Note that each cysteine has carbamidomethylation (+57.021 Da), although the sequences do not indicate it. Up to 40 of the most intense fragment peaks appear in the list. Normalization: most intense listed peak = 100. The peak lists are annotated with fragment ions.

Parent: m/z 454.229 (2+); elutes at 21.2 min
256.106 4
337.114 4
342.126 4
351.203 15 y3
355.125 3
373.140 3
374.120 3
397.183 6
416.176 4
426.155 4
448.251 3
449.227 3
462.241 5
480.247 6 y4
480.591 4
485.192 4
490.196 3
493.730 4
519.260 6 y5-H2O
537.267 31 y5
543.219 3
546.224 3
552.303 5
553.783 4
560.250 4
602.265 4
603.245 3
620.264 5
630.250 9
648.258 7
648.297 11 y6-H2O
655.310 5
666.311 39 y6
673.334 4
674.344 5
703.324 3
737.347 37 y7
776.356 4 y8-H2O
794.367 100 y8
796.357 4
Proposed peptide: LGAEGEGFK
Estimated probability: 99%
Modified residues: none; Theoretical neutral mass: 906.4447 Da; Intensity explained: 66%; Bond coverage: 6 of 8; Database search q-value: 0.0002

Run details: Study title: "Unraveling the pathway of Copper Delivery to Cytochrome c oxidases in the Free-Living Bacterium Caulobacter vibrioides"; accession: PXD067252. The sample was prepared from Caulobacter vibrioides NA1000. The sample: strain: NA1000; material: whole cells. Protease: trypsin. Source instrument: timsTOF Pro.